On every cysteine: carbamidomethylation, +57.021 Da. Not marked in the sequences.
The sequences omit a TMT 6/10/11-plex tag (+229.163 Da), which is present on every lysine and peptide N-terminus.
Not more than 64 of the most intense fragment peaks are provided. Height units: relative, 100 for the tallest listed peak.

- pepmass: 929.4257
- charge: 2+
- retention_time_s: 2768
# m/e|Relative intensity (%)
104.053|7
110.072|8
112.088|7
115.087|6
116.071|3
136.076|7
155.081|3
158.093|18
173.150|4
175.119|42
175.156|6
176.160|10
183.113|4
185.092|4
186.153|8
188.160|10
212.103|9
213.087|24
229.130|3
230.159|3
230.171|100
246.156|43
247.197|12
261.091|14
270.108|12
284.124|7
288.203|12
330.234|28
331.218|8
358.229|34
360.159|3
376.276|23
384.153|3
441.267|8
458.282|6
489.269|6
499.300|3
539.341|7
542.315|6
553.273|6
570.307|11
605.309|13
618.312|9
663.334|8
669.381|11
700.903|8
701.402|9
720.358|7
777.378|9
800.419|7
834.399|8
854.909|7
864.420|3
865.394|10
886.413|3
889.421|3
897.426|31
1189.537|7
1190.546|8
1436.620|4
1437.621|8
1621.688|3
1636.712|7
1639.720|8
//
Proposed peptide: QMEVM(ox)EMEVMEAR (0.99)
Modifications: oxidation on M5 | Mass error: +1.3 ppm | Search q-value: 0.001 | Measured neutral mass: 1856.837 Da
Interpreted peaks: {"230.171": "cleaved tag", "246.156": "y_2", "175.119": "y_1", "358.229": "b_1", "897.426": "prec-64^2", "330.234": "a_1", "158.093": "y_1-17", "605.309": "y_5", "865.394": "y_7", "618.312": "b_3", "1190.546": "b_8-64 isotope", "800.419": "b_5-64", "1189.537": "b_8-64", "112.088": "R-17 immonium", "104.053": "M immonium", "489.269": "b_2", "1436.620": "y_12-64", "229.130": "y_2-17", "360.159": "internal-MEV", "864.420": "b_5"}

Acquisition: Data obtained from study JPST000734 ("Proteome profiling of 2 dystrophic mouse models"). The sample under study is from Mus musculus. Conditions of this sample: strain: C57BL/6 background; material: tibialis anterior muscle; health: mixed: healthy and Duchenne muscular dystrophy models; multiplexed genotypes: wild type, mdx, mdx52 (3 mice each); fraction: IEF fraction 24. Digestion of the proteins employed trypsin. Which instrument and fragmentation? Q Exactive and HCD.